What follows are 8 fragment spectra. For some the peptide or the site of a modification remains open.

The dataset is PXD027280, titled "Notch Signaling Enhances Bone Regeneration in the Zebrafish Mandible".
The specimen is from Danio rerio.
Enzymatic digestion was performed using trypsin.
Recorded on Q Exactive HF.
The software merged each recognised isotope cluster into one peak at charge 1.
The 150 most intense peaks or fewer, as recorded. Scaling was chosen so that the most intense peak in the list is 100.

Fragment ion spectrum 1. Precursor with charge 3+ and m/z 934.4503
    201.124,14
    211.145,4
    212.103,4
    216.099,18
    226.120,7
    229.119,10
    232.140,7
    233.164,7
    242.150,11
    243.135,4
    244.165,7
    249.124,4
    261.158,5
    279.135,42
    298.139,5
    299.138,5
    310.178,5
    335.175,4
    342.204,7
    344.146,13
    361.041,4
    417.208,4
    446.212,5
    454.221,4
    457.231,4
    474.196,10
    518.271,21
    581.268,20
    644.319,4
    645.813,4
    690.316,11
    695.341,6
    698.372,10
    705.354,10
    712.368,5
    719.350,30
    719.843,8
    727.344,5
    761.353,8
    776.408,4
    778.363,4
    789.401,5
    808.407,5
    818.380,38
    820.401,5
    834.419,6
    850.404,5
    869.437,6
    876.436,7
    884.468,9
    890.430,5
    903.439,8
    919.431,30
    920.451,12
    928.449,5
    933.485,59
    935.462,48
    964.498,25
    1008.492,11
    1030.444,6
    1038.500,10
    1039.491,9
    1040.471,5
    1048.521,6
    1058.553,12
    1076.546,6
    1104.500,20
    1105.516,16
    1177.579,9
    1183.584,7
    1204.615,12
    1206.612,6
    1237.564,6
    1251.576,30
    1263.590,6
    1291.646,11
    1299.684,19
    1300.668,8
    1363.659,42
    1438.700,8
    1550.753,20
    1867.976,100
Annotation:
ion	m/z
y4	518.271
y6	690.316
y7	761.353
y8	818.380
y9	919.431
y11	1104.500
y12	1251.576
b3	216.099
b8	808.407
b9	964.498
b12 2+	645.813
b13 2+	719.350
b14	1550.753
y2-NH3	201.124
y10-NH3	1030.444
b16-NH3 2+	869.437
precursor-H2O 3+	928.449
internal-PDNF	474.196
Top candidate: SGAFGQLFRPDNFIFGQTGAGN(+0.98)NWAK (85%)
PTMs: deamidation on N22; Chemical formula: C128H181N35O37; Monoisotopic mass: 2800.3358 Da; Mass error: -2.4 ppm; Cleavages seen: 12 of 25; Observed mass: 2800.329 Da; Order taken from the database: S1-A3, F4-F8, P10-N12, G16-Q17, G21-N22, N23-K26

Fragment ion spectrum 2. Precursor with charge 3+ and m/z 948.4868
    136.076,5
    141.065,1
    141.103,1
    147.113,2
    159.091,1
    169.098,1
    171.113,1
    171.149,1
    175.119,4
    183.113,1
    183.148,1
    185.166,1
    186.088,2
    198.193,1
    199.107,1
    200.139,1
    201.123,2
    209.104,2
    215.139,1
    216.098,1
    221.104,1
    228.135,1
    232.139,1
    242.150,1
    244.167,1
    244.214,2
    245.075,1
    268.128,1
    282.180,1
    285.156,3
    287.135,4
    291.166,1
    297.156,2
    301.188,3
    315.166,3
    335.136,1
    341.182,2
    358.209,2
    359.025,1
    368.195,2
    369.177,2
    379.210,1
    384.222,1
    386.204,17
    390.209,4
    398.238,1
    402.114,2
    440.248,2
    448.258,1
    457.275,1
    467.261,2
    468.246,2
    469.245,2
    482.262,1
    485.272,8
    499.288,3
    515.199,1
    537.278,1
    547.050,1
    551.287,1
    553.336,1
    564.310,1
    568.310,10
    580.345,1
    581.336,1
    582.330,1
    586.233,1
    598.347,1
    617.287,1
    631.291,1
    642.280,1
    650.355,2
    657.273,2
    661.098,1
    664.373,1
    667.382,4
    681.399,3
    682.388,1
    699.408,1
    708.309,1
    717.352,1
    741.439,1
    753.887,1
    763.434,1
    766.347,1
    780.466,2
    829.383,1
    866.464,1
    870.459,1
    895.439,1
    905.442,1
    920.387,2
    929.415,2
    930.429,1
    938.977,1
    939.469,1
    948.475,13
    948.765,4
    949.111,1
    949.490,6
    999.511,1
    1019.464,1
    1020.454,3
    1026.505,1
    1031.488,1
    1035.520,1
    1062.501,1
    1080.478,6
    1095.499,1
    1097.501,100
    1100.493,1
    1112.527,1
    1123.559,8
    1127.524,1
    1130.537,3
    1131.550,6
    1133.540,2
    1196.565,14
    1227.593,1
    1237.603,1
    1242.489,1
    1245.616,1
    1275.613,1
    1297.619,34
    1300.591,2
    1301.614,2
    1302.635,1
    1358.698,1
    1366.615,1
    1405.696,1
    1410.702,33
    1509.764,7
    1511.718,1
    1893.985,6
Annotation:
ion	m/z
y1	175.119
y3	390.209
y6	766.347
y7	929.415
y9	1097.501
y10	1196.565
y11	1297.619
y12	1410.702
y13	1509.764
b2	201.123
b9 2+	482.262
y9-NH3	1080.478
b2-H2O	183.113
internal-PA-CO	141.103
internal-PA	169.098
internal-LG	171.113
internal-NA	186.088
internal-IT	215.139
internal-SQ	216.098
internal-NAV	285.156
internal-NAVI	398.238
immonium Y	136.076
Top candidate: ISEAYLGKTVSNAVITVPAYFNDSQR (90%)
PTMs: none; Chemical formula: C127H199N33O41; Monoisotopic mass: 2842.4501 Da; Mass error: -4.1 ppm; Cleavages seen: 11 of 25; Observed mass: 2842.439 Da; Order taken from the database: I1-S2, E3-T9, V10-A13, P18-A19, F21-D23, S24-Q25

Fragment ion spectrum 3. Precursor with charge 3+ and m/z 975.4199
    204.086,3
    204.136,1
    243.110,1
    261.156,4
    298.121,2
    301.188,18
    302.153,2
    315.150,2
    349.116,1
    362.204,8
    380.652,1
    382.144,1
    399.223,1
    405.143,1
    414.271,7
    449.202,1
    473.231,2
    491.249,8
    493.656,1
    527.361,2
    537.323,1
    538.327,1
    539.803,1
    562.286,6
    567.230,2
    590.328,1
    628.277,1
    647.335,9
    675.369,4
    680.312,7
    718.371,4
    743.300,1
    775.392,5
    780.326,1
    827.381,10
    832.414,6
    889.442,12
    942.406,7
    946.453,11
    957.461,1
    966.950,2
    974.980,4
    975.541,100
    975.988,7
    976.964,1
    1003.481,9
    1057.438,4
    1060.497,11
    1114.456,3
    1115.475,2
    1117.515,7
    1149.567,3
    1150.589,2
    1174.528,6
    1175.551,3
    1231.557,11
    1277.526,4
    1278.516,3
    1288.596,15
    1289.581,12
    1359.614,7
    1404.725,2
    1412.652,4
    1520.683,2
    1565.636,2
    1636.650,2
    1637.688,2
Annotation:
ion	m/z
y2	204.136
y3	261.156
y4	362.204
y5	491.249
y7	647.335
y8	718.371
y9	775.392
y10	832.414
y11	889.442
y12	946.453
y13	1003.481
y14	1060.497
y15	1117.515
y16	1174.528
y17	1231.557
y18	1288.596
y19	1359.614
b2	315.150
b4	567.230
b5	680.312
b6	827.381
b7	942.406
b8	1057.438
b9	1114.456
b10	1277.526
b13	1565.636
b14	1636.650
y5-H2O	473.231
b2-NH3	298.121
internal-NAG	243.110
Top candidate: WQHDLFDN(+0.98)GYSSNAGGGGGGGGGGAGVETGGK (99%)
PTMs: deamidation on N8; Chemical formula: C122H174N38O47; Monoisotopic mass: 2923.2394 Da; Mass error: -0.5 ppm; Cleavages seen: 25 of 31; Observed mass: 2923.238 Da; Order taken from the database: W1-Q2, H3-D4, S11-N13, G26-V27, G31-K32

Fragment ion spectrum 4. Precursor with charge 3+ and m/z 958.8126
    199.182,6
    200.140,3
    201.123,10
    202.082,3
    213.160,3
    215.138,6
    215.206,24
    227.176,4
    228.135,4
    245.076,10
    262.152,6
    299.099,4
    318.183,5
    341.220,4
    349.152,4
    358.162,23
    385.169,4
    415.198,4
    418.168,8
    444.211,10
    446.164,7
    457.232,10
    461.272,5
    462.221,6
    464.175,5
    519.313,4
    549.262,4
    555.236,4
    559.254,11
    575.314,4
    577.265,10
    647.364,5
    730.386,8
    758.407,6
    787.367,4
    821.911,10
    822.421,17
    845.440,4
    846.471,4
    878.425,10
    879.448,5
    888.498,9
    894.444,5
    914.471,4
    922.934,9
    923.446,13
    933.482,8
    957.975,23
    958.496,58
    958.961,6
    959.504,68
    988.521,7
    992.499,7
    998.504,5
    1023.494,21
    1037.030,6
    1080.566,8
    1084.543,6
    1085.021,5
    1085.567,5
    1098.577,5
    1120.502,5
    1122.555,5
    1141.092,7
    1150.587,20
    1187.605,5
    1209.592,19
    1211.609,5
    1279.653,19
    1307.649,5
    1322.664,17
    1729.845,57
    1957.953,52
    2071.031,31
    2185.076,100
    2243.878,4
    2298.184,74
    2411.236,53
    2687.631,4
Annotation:
ion	m/z
y8	846.471
y9	933.482
y10	1080.566
y15 2+	821.911
y16	1729.845
y17 2+	922.934
y18	1957.953
y19	2071.031
y20	2185.076
y21	2298.184
y22	2411.236
y23 2+	1279.653
b5	464.175
b6	577.265
y20-NH3 2+	1084.543
y21-NH3 2+	1141.092
b4-H2O	299.099
b5-H2O	446.164
b6-H2O	559.254
b8-NH3	787.367
a6	549.262
internal-LI-CO	199.182
internal-IN-CO	200.140
internal-VT	201.123
internal-GSG	202.082
internal-LI	227.176
internal-IN	228.135
internal-LIN	341.220
Top candidate: DGSGFLINLIDSPGH(+57.02)VDFSSEVTAALR (25%); else DGSGFLINLIDSPGHVD(+57.02)FSSEVTAALR (10%)
Localization is not certain.
Observed mass: 2873.416 Da

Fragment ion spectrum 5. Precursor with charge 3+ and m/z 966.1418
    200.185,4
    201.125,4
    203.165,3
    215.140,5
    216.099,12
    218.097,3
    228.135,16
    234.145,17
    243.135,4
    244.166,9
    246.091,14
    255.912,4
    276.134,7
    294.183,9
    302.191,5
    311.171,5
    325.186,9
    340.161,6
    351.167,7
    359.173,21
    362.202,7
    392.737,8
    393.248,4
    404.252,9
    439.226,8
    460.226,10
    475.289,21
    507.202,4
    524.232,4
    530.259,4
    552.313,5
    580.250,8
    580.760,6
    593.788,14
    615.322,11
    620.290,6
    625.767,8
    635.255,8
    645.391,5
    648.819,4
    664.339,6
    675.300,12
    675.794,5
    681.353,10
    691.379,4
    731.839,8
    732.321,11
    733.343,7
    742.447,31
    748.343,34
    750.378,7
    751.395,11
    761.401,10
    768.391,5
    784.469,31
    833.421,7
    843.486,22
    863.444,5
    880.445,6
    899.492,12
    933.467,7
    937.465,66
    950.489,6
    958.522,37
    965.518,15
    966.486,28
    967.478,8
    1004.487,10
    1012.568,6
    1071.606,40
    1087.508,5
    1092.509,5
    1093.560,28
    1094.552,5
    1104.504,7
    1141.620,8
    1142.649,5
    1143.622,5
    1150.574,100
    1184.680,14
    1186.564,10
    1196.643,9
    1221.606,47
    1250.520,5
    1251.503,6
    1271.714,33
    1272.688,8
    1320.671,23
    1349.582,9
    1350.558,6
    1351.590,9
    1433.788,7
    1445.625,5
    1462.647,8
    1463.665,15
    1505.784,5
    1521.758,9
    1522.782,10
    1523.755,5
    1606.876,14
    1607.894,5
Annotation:
ion	m/z
y2	234.145
y4	404.252
y5	475.289
y7	751.395
y8	880.445
y9	937.465
y11	1093.560
y12	1150.574
y13	1221.606
y14	1320.671
y15	1433.788
b2	246.091
b3	359.173
b4	460.226
b12	1250.520
b13	1349.582
b14	1462.647
b14-NH3	1445.625
a2	218.097
internal-VAG	228.135
Top candidate: NMITGTSQADC(+57.02)AVLIVAGGVGEFEAGISK via the M+1 peak (90%)
PTMs: carbamidomethylation on C11; Chemical formula: C123H203N33O43S2; Monoisotopic mass: 2894.4154 Da; Cleavages seen: 16 of 28; Observed mass: 2895.404 Da (M+1 peak); Order taken from the database: N1-M2, G5-A12, G19-V20, F23-E24, G26-I27, S28-K29

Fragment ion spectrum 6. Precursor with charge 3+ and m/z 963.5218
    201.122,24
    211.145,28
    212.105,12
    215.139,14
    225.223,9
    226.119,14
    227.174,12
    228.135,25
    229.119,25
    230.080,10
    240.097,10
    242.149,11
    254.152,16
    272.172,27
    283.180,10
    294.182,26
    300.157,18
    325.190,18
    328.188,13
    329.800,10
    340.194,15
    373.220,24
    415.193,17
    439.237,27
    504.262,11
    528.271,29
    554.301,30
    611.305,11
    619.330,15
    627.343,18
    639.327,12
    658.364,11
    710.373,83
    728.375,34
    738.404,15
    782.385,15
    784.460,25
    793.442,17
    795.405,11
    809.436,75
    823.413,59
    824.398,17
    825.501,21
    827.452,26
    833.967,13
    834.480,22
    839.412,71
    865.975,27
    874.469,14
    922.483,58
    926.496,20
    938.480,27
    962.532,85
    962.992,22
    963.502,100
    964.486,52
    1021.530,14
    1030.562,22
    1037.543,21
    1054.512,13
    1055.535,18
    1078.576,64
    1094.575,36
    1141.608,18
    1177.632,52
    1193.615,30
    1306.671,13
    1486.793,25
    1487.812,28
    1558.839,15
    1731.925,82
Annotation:
ion	m/z
y2	272.172
y3	373.220
y4	504.262
y7	823.413
y8	922.483
y10	1078.576
y11	1177.632
y16 2+	865.975
y19 2+	1030.562
b2	229.119
b3	328.188
b5	528.271
b6	627.343
b7	728.375
b8	827.452
b7-H2O	710.373
b8-H2O	809.436
b10-H2O	1037.543
a2	201.122
internal-VEA	300.157
internal-PPM(+15.99)IV	554.301
Top candidate: EVVEAVTVVETPPM(+15.99)IVVGVVGYVMTPR via the M+2 peak (85%); else EVVEAVTVVETPP(+15.99)MIVVGVVGYVMTPR via the M+2 peak (10%)
Localization is not certain.
PTMs: oxidation on M14; Chemical formula: C130H216N30O39S2; Monoisotopic mass: 2885.5282 Da; Cleavages seen: 14 of 26; Observed mass: 2887.544 Da (M+2 peak); Order taken from the database: E1-V2, E4-A5, V9-T11, P12-V16, G18-V19, G21-V23, P26-R27

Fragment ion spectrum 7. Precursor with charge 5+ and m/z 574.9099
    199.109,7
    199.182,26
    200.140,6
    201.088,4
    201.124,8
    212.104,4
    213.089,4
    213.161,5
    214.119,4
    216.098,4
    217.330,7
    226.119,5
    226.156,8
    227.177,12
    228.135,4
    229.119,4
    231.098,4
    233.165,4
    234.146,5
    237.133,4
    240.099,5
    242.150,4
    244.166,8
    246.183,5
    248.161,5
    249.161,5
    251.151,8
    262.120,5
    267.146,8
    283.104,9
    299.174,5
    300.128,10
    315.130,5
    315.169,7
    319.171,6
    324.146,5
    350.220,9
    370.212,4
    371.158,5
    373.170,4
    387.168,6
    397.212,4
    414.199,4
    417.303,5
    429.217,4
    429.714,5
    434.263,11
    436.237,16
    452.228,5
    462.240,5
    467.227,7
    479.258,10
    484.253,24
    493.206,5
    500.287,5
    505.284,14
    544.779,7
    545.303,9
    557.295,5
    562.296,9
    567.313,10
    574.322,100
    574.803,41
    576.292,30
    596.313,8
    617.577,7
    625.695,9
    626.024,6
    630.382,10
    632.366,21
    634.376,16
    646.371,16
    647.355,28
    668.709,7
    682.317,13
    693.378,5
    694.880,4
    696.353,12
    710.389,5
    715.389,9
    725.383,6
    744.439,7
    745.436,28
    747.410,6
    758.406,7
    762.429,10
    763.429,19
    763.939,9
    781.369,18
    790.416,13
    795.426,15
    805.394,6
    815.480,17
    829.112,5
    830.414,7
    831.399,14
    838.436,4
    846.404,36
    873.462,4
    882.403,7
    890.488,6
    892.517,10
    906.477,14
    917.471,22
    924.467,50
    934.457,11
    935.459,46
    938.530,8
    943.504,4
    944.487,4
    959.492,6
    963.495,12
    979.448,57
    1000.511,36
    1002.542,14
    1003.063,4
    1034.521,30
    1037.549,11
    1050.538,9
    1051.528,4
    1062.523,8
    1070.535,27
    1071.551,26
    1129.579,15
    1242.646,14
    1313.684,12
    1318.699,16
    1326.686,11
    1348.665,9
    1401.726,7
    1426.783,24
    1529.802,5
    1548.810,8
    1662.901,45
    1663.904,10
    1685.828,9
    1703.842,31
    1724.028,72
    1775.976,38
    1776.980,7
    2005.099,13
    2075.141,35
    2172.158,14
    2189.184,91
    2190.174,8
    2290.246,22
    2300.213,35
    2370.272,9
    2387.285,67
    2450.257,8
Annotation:
ion	m/z
y2	246.183
y4	505.284
y7	846.404
y11	1313.684
y12	1426.783
y13 2+	763.429
y14	1662.901
y15	1775.976
y16 3+	625.695
y17 2+	1002.542
y17 3+	668.709
y18	2075.141
y19	2189.184
y20	2290.246
y21	2387.285
b3	242.150
b4	370.212
b5	484.253
y19-NH3	2172.158
y21-NH3	2370.272
y22-NH3 2+	1242.646
b5-NH3	467.227
b10-NH3	979.448
internal-LGQ	299.174
internal-NAE	315.130
internal-VLH	350.220
internal-NAEV	414.199
y16 3+ isotope	626.024
y14 isotope	1663.904
y15 isotope	1776.980
y19 isotope	2190.174
Top candidate: ALGQNPTNAEVLHVLGK(+57.02)PKPEDMQVK (35%); else ALGQNPTNAEVLHVLGKPK(+57.02)PEDMQVK (35%)
Localization is not certain.
Observed mass: 2869.513 Da

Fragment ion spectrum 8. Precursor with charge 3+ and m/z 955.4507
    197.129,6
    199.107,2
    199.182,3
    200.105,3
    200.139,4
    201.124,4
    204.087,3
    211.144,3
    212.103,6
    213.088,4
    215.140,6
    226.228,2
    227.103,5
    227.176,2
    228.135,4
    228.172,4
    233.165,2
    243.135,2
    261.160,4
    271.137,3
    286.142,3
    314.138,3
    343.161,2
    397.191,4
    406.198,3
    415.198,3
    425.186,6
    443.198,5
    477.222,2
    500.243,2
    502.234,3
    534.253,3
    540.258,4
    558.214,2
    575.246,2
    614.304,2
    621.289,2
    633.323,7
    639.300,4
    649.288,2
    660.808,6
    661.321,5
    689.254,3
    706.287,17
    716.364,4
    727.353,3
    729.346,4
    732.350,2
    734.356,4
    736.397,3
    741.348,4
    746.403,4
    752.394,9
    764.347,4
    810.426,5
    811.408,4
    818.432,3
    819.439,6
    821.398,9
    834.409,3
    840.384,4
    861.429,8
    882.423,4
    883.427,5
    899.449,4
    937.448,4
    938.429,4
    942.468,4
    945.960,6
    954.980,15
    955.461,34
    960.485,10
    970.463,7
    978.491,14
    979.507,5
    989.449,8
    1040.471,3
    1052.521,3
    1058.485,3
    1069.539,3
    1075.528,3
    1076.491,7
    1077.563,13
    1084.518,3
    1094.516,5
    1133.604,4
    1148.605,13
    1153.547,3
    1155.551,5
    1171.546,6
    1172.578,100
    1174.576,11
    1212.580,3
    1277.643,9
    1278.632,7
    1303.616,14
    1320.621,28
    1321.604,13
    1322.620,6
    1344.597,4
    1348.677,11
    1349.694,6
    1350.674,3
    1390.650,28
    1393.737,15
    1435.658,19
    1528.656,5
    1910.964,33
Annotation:
ion	m/z
y4	406.198
y6	633.323
y7	746.403
y8	861.429
y9	960.485
y10	1075.528
y11	1172.578
b3	314.138
b5	575.246
b6	706.287
b9	989.449
b10	1076.491
b13	1344.597
y10-NH3	1058.485
y11-NH3	1155.551
y19-H2O 2+	978.491
b4-H2O	443.198
b5-NH3	558.214
b6-NH3	689.254
a3	286.142
internal-DLN	343.161
Top candidate: SPEFNMPSVSGPNISM(+15.99)PDVDLNLN(+0.98)GSK via the M+1 peak (50%)
Observed mass: 2863.330 Da (M+1 peak)